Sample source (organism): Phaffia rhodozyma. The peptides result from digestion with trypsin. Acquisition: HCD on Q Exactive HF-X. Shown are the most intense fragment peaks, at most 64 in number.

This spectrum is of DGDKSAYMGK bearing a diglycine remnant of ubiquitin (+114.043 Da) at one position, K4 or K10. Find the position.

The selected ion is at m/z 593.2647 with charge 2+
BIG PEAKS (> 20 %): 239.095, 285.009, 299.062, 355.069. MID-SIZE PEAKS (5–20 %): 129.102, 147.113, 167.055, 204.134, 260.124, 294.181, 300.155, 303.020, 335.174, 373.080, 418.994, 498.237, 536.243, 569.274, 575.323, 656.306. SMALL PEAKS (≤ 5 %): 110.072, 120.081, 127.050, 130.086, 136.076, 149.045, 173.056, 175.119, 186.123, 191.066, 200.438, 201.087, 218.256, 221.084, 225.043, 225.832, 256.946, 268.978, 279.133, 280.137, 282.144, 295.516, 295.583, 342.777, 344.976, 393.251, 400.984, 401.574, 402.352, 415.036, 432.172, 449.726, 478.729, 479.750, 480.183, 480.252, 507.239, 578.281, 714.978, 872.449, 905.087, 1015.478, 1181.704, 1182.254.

It is on K4, making the peptide DGDK[GG]SAYMGK. Fits K4, not K10: y2 at 204.134, y3 at 335.174 and y6 at 656.306.

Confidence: 0.99
Peaks accounted for: y6 (656.306) | y2 (204.134) | y3 (335.174) | y1-H2O (129.102) | y1 (147.113) | y4 (498.237) | y5 (569.274) | y8++ (507.239) | y2-H2O (186.123) | b2 (173.056) | y7++ (449.726) | Y immonium (136.076) | y1-NH3 (130.086)